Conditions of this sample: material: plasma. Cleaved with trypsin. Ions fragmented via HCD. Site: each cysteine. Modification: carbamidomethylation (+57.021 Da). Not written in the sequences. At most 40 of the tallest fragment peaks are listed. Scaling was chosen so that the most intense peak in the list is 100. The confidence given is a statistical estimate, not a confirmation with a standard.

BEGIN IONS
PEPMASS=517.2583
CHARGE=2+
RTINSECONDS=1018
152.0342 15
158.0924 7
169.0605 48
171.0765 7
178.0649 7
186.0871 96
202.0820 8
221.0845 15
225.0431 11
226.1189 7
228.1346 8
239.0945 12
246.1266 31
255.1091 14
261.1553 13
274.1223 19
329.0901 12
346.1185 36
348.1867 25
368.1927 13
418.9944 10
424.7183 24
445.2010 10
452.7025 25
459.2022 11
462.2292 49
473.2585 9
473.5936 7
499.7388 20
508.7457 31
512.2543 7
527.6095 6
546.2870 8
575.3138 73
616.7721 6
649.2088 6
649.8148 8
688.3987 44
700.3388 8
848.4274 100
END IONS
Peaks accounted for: a2 = 158.0924; b2-NH3 = 169.0605; b2 = 186.0871; internal NS = 202.0820; internal IN = 228.1346; internal CI-CO = 246.1266; y2 = 261.1553; internal CI = 274.1223; b3-NH3 = 329.0901; b3 = 346.1185; y3 = 348.1867; y7++ = 424.7183; y4-NH3 = 445.2010; b4 = 459.2022; y4 = 462.2292; precursor-NH3++ = 508.7457; y5 = 575.3138; y6 = 688.3987; y7 = 848.4274
Putative peptide: GQCIINSNK
Reliability: almost certain
Modified residues: only the fixed ones
Calculated monoisotopic mass: 1032.5022 Da
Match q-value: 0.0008
Neutral mass: 1032.502 Da